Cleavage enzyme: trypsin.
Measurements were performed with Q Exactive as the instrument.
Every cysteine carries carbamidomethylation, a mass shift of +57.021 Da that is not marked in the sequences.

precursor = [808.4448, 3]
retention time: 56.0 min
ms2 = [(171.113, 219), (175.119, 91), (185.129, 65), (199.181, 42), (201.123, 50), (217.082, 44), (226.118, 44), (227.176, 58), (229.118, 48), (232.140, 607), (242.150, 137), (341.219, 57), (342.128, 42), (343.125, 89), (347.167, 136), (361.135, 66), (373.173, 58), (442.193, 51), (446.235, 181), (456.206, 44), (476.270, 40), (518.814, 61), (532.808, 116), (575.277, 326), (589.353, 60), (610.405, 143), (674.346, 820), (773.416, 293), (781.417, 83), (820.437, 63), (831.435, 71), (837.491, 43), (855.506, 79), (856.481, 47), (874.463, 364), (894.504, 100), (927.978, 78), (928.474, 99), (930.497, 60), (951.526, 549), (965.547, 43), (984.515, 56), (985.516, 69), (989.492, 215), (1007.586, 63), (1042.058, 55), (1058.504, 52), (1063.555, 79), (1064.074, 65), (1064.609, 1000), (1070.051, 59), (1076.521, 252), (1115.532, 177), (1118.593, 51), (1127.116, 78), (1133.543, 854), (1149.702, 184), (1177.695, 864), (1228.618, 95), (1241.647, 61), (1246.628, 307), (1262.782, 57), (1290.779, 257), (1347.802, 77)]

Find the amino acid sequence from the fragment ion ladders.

Neutral precursor mass: 2422.313 Da, from m/z 808.4448 at charge 3+.

The y series goes from the C-terminus, and its starting value is water plus a proton (19.018):
y1 175.119: +156.101 = R
y2 232.140: +57.021 = G
y3 347.167: +115.027 = D
y4 446.235: +99.068 = V
y5 575.277: +129.042 = E
y6 674.346: +99.069 = V
y7 773.416: +99.070 = V
y8 874.463: +101.047 = T
y9 989.492: +115.029 = D
y10 1076.521: +87.029 = S
y11 1133.543: +57.022 = G
y12 1246.628: +113.085 = L/I
Subtract the last y ion from the whole peptide (MH+): 1176.69 = unidentified residues

The b ions, taken from the N-terminus, build up from a proton (1.007):
b2 171.113: +170.106 = a gap (could be A + V, or G + L/I, in either order)
b3 242.150: +71.037 = A
b4 341.219: +99.069 = V
b6 610.405: +269.186 = a gap (could be L/I + R, in either order)
b? 951.526: +341.121 = unidentified residues
b? 1064.609: +113.083 = L/I
b? 1177.695: +113.086 = L/I
b? 1290.779: +113.084 = L/I
b? 1347.802: +57.023 = G

Sequence with mass gaps: (170.106 Da)AV(269.186 Da)(341.121 Da)LLLGSDTVVEVDGR. Leu and Ile weigh the same, so both are written L.

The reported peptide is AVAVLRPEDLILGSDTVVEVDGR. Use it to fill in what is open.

The gap of 170.106 is AV, calculated 170.106.
The gap of 269.186 is LR, calculated 269.185.
The gap of 341.121 is PED, calculated 341.122.
Whole peptide: calculated 2422.307 Da, measured 2422.313.

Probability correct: 99%
Labelled peaks:
mz,ion
175.119,y1+
232.140,y2+
347.167,y3+
446.235,y4+
575.277,y5+
674.346,y6+
773.416,y7+
874.463,y8+
989.492,y9+
1076.521,y10+
1133.543,y11+
1246.628,y12+
985.516,y18++
1042.058,y19++
1127.116,y21++
171.113,b2+
242.150,b3+
341.219,b4+
610.405,b6+
951.526,b9+
476.270,b9++
1064.609,b10+
532.808,b10++
1177.695,b11+
589.353,b11++
1290.779,b12+
1347.802,b13+
1058.504,y10-H2O+
1115.532,y11-H2O+
1228.618,y12-H2O+
1118.593,y21-NH3++
1149.702,a11+
1262.782,a12+
199.181,LI-CO internal
201.123,TV internal
217.082,DT internal
227.176,LI internal
229.118,DL internal
342.128,PED internal
361.135,GSDT internal
373.173,LGSD internal